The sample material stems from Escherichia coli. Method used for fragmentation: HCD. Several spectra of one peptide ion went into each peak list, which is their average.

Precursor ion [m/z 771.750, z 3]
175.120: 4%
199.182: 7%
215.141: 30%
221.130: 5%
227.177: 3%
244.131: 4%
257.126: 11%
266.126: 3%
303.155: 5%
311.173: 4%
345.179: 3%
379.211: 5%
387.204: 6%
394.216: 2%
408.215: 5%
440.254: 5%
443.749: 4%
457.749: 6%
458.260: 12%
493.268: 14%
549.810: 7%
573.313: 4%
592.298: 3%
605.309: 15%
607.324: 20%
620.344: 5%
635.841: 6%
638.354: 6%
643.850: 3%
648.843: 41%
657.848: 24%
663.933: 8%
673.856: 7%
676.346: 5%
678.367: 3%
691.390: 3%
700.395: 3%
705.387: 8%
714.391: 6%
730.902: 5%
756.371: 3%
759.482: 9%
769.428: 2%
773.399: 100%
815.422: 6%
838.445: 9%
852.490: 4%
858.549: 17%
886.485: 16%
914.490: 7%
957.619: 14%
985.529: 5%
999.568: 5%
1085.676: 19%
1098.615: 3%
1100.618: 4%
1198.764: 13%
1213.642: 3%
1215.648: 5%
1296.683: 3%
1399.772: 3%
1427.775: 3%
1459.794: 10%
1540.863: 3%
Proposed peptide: LIGHEQHVALDTLLPAPEFGR [0.99]
Modified residues: none
Molecular formula: C105H165N29O30
Monoisotopic mass: 2312.2277 Da
Marked peaks: {"175.120": "y1 +R", "379.211": "y3 +FG", "605.309": "y5 +PE", "303.155": "y5^2", "676.346": "y6 +A", "773.399": "y7 +P", "387.204": "y7^2", "886.485": "y8 +L", "443.749": "y8^2", "999.568": "y9 +L", "1100.618": "y10 +T", "1215.648": "y11 +D", "1399.772": "y13 +AL", "700.395": "y13^2", "227.177": "b2 +LI", "678.367": "b6", "815.422": "b7 +H", "408.215": "b7^2", "914.490": "b8 +V", "457.749": "b8^2", "985.529": "b9 +A", "493.268": "b9^2", "1098.615": "b10 +L", "549.810": "b10^2", "1213.642": "b11 +D", "607.324": "b11^2", "657.848": "b12^2 +T", "1427.775": "b13 +L", "714.391": "b13^2", "1540.863": "b14 +L", "756.371": "y7-NH3", "1296.683": "b12-H2O", "648.843": "b12-H2O^2", "705.387": "b13-H2O^2", "199.182": "a2", "215.141": "internal TL", "266.126": "internal QH"}